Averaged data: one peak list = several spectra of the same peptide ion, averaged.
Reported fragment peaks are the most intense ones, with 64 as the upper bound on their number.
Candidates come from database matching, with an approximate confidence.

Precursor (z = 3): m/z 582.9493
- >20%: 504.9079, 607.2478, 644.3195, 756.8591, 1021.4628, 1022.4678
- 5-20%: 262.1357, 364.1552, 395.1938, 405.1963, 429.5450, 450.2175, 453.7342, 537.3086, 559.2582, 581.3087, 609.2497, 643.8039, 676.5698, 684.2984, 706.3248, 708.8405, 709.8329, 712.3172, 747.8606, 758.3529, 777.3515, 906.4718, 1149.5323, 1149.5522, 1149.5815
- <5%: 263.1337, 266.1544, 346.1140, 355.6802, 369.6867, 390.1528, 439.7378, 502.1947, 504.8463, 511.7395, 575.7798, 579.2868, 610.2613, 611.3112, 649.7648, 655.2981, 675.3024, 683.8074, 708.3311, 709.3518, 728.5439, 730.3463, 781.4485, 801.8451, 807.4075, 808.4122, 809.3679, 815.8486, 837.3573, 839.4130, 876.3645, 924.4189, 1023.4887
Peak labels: 756.8591 [y13^2], 504.9079 [y13^3], 1022.4678 [y9 13C], 607.2478 [y5], 1021.4628 [y9], 777.3515 [y7], 559.2582 [y14^3], 1149.5522 [y10], 643.8039 [y11^2], 706.3248 [y6], 262.1357 [y2], 364.1552 [internal PEH], 395.1938 [internal EHK], 747.8606 [y13-18^2], 708.3311 [y12^2], 266.1544 [internal HK], 1023.4887 [b9-18], 924.4189 [y8], 346.1140 [internal SEE]
Best candidate: AYPEHKPFAVSEEDK
Posterior probability: 99%
Monoisotopic mass: 1745.8261 Da
Matched intensity: 57%
Cleavages seen: 11 of 14
Order taken from the database: S11-E13, D14-K15

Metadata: Material from Zea mays was analysed. The spectra were recorded with CID fragmentation.